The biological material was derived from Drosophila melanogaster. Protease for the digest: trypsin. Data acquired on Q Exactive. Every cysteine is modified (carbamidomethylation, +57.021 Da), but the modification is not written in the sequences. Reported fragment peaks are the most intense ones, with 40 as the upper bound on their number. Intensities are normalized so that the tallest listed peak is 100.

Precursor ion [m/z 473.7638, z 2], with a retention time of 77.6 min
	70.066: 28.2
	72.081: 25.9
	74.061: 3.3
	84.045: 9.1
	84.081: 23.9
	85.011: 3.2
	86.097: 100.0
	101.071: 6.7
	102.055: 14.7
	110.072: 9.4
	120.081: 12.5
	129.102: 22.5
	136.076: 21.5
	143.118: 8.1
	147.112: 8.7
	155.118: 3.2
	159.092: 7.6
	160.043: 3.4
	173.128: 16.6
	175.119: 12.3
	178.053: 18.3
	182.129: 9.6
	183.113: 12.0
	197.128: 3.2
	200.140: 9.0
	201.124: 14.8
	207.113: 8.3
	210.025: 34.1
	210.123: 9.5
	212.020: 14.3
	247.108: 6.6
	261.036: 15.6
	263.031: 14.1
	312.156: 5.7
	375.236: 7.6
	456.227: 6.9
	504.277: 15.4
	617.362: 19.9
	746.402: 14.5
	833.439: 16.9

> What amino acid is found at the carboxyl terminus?
It is arginine (R).

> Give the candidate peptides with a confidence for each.
LSELESLR
Match confidence: 99%

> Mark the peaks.
175.119 y1, 375.236 y3, 504.277 y4, 617.362 y5, 746.402 y6, 833.439 y7, 201.124 b2, 183.113 b2-H2O, 312.156 b3-H2O, 173.128 a2, 84.045 immonium E-H2O, 86.097 immonium L/I, 102.055 immonium E

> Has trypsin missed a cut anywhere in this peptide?
None.